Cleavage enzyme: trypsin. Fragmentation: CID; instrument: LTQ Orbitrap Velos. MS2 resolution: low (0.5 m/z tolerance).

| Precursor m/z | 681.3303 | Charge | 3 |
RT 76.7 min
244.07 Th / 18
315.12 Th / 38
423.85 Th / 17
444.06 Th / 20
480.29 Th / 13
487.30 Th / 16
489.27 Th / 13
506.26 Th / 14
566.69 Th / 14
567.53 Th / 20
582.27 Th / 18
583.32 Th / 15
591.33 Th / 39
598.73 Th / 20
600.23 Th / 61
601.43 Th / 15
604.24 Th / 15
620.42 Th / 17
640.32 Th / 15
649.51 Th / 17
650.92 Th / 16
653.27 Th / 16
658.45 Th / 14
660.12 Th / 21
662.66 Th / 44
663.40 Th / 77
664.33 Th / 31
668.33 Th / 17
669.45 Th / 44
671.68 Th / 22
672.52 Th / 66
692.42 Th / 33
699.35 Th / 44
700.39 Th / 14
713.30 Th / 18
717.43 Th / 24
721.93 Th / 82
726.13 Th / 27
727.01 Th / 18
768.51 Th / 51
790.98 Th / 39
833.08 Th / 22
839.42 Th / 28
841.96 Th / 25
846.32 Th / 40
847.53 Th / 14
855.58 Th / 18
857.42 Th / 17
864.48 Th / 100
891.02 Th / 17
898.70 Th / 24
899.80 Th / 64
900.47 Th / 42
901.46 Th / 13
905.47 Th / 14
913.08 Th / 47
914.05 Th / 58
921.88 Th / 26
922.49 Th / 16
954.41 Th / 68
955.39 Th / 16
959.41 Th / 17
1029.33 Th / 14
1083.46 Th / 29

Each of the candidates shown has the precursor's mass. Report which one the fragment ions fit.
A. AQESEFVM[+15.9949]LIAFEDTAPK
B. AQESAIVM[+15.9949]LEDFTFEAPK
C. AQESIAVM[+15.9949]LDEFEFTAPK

Which one? B, AQESAIVM[+15.9949]LEDFTFEAPK. b and y ions with a match: 7 for A, 18 for B and 14 for C.

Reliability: 99%
Assignments: 244.07 is y2, 315.12 is y3, 444.06 is y4, 480.29 is b9 2+, 487.30 is b5, 582.27 is b6-H2O, 591.33 is y5, 598.73 is y10 2+, 600.23 is b6, 601.43 is b6 isotope, 672.52 is y11 2+, 692.42 is y6, 699.35 is b7, 700.39 is b7 isotope, 717.43 is b13-H2O 2+, 721.93 is y12 2+, 790.98 is b14-H2O 2+, 839.42 is y7, 846.32 is b8, 855.58 is b15-H2O 2+, 857.42 is y15 2+, 864.48 is b15 2+, 891.02 is b16-H2O 2+, 899.80 is b16 2+, 921.88 is y16 2+, 954.41 is y8, 955.39 is y8 isotope, 959.41 is b9, 1083.46 is y9